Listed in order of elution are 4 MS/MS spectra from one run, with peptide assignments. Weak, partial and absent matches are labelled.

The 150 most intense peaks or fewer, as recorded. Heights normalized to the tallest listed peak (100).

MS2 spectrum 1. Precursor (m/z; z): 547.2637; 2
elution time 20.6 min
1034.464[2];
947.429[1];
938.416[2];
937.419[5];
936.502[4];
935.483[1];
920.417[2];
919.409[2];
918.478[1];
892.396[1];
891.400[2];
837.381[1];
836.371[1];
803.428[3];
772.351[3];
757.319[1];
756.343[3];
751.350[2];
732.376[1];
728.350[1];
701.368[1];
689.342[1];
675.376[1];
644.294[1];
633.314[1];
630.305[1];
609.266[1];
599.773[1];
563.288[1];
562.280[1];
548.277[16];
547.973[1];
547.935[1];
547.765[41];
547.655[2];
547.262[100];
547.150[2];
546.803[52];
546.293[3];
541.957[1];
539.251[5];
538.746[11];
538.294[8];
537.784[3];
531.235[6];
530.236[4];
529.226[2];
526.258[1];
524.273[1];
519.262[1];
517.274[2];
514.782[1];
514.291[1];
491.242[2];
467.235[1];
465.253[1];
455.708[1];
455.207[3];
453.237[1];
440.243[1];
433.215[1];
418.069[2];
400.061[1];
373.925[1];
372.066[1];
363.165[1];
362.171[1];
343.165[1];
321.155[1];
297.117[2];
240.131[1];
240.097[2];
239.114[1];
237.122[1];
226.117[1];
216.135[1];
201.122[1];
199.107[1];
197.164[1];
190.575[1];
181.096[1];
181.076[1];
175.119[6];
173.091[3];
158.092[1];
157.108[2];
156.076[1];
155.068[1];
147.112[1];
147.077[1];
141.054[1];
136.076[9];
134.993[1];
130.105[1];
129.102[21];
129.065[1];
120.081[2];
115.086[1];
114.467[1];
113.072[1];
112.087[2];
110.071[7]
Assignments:
112.087 immonium R-NH3
136.076 immonium Y
157.108 y1-H2O
158.092 y1-NH3
175.119 y1
321.155 y2-NH3
531.235 b5
538.746 precursor-NH3^2
539.251 precursor-NH3^2+i
547.262 precursor^2
547.765 precursor^2+i
563.288 y4
728.350 a7
751.350 y6
756.343 b7
919.409 b8
920.417 b8+i
937.419 y8
938.416 y8+i
Possible identities:
* RGEGMPQYR (85%)

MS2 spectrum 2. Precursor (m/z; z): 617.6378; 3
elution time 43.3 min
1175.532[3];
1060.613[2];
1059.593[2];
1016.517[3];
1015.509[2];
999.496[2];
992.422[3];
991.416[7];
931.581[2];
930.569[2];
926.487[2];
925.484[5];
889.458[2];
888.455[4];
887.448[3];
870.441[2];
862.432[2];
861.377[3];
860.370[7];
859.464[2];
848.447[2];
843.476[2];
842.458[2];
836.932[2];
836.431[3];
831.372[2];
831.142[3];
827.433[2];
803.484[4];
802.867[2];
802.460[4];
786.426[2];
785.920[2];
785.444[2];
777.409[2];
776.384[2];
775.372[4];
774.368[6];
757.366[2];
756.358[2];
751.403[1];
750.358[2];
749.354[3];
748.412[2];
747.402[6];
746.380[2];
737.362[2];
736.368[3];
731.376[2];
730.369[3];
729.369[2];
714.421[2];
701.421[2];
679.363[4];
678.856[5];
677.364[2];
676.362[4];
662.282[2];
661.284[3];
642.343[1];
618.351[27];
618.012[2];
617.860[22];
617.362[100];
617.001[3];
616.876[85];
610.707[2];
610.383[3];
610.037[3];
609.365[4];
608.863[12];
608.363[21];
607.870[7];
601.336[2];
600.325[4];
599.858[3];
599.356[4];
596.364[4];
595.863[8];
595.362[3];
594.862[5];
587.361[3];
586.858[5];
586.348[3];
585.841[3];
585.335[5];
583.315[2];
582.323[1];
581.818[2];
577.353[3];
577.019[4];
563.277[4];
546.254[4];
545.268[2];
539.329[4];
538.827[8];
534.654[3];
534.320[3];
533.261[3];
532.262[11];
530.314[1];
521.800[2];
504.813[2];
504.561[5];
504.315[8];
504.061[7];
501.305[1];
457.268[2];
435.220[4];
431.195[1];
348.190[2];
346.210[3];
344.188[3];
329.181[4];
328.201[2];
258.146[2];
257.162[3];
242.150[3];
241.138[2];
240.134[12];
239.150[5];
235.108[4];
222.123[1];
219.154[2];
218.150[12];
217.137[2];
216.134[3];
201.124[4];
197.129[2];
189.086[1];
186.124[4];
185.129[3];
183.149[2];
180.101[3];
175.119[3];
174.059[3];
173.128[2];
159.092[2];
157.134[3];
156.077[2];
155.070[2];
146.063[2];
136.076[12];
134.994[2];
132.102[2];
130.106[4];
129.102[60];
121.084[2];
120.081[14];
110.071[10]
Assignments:
348.190 y3
435.220 y4
545.268 y5-H2O
546.254 y5-NH3
563.277 y5
676.362 y6
677.364 y6+i
730.369 y7-NH3
731.376 y7-NH3+i
747.402 y7
842.458 y8-H2O
860.370 b7
861.377 b7+i
991.416 b8
992.422 b8+i
1175.532 b10
Possible identities:
* MKEVDEQMLAIQSKNS (90%)

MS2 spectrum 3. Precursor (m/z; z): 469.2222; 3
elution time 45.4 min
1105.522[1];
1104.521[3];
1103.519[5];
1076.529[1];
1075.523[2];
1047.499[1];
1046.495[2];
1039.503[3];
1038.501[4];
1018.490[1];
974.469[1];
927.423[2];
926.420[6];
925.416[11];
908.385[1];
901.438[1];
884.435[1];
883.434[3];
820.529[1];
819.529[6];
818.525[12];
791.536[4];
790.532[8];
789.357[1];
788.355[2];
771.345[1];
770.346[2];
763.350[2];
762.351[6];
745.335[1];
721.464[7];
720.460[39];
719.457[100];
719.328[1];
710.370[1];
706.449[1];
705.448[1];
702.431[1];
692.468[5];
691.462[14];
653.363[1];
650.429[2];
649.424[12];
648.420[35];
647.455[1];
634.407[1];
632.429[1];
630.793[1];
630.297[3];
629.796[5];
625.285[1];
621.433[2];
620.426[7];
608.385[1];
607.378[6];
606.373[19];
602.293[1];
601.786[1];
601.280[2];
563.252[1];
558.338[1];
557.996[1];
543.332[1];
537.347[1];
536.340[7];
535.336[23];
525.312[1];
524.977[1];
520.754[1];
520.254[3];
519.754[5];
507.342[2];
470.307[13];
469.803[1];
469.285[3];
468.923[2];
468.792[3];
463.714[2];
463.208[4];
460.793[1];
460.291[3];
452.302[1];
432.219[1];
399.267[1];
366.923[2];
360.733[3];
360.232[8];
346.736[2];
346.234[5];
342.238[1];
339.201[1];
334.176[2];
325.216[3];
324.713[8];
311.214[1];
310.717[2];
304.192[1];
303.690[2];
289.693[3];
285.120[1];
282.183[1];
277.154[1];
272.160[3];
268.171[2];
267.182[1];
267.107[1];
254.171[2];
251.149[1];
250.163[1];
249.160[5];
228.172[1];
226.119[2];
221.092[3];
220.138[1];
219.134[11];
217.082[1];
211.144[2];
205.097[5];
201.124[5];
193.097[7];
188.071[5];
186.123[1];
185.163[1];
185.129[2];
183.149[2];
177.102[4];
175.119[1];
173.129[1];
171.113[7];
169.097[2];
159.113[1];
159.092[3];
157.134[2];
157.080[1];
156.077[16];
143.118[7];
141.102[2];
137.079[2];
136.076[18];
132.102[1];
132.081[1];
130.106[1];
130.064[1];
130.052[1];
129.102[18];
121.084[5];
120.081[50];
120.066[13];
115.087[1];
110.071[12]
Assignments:
110.071 immonium H
120.081 immonium F
121.084 immonium F+i
136.076 immonium Y
137.079 immonium Y+i
156.077 y1
157.080 y1+i
177.102 a2
205.097 b2
267.107 y2-H2O
285.120 y2
334.176 int GYL
463.208 y7^2
463.714 y7^2+i
519.754 y8^2
520.254 y8^2+i
520.754 y8^2+2i
601.280 y9^2
601.786 y9^2+i
602.293 y9^2+2i
629.796 y10^2
630.297 y10^2+i
630.793 y10^2+2i
762.351 y6
763.350 y6+i
908.385 y7-NH3
925.416 y7
926.420 y7+i
927.423 y7+2i
1038.501 y8
1039.503 y8+i
Possible identities:
* FGYLYGRYTEH (99%)

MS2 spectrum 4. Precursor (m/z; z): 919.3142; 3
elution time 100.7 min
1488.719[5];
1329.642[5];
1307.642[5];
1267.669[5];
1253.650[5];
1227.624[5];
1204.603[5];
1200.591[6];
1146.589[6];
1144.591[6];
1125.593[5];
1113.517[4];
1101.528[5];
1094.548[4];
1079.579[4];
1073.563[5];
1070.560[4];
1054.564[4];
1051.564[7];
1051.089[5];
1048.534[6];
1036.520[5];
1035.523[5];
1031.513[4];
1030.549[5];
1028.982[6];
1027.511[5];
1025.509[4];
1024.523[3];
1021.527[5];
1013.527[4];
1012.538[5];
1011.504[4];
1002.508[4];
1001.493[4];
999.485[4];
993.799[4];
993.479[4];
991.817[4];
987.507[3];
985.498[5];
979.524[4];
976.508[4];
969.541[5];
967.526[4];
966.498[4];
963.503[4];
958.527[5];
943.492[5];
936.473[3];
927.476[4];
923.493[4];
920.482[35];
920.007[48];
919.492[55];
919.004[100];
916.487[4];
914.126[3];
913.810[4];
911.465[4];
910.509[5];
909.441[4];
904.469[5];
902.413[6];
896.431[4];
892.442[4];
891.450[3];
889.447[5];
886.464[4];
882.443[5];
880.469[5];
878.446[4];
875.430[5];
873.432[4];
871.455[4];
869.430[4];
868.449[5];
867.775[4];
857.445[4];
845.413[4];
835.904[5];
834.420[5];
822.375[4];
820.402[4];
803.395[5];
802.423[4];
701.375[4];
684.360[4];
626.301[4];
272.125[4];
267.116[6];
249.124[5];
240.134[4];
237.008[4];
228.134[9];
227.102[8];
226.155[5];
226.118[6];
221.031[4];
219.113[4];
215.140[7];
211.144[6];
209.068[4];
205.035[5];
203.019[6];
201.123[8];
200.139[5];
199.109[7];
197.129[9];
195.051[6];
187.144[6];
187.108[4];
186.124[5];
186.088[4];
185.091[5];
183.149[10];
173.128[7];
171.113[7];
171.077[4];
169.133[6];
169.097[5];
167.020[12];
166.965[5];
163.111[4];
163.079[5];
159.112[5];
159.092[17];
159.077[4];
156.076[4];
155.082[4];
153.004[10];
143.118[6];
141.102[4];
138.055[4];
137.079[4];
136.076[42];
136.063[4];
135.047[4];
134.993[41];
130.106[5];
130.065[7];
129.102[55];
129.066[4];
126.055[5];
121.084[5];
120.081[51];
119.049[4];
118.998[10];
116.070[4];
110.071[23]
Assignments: none
Possible identities: not identified

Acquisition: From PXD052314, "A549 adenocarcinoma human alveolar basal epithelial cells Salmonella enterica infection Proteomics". Organisms in this study: Escherichia coli and Homo sapiens. The sample: strain: A549; material: cells. Measurement was carried out with no protease digestion. The instrument was Orbitrap Exploris 480, and the fragmentation method was HCD.